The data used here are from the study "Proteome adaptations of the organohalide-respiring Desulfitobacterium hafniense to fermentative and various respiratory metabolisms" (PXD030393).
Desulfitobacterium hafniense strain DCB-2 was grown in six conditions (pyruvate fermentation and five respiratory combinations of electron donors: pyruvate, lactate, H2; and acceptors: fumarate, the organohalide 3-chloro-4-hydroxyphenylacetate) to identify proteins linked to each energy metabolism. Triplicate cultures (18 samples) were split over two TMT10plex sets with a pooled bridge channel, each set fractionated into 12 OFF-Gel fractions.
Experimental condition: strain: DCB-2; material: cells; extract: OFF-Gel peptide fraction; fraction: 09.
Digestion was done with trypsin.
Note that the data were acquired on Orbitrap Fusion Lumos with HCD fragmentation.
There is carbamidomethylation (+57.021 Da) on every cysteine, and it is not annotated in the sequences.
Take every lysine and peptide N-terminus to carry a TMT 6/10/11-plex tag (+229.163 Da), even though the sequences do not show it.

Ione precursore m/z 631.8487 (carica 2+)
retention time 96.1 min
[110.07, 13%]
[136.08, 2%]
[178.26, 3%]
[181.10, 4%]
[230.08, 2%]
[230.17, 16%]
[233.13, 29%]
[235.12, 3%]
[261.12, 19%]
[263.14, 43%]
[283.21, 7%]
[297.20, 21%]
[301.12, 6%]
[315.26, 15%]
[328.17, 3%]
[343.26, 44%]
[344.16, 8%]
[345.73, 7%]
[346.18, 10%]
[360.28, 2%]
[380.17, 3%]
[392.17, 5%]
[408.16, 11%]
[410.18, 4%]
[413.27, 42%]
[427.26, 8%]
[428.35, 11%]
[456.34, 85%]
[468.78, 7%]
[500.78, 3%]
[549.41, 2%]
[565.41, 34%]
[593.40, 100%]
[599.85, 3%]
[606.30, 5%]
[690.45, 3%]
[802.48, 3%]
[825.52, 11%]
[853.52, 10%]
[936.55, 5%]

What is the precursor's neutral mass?
1261.683 Da, i.e. (m/z − 1.00728) × 2.

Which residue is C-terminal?
Residue: phenylalanine (F).

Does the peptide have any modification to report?
Yes, the peptide carries oxidation on M6.

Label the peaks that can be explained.
263.14: y2 | 410.18: y3 | 343.26: b1 | 456.34: b2 | 593.40: b3 | 690.45: b4 | 345.73: b4++ | 853.52: b5 | 427.26: b5++ | 500.78: b6++ | 346.18: y3-CH4SO | 392.17: y3-H2O | 606.30: y5-CH4SO | 936.55: b6-CH4SO | 315.26: a1 | 428.35: a2 | 565.41: a3 | 825.52: a5 | 599.85: precursor-CH4SO++ | 233.13: PY-CO internal | 235.12: HP internal | 261.12: PY internal | 408.16: PYM(ox) internal | 110.07: H immonium | 136.08: Y immonium | 230.17: cleaved tag

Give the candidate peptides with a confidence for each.
1. LLHPYM(ox)PF | very strong, 99%

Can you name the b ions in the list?
b1, b2, b3, b4, b5 and b6.

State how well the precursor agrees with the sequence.
Since the calculated m/z is 631.8439, the error works out to +7.6 ppm.

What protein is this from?
Valine--tRNA ligase (valS, B8FVG4), residues 683 to 690.

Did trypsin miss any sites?
There are none.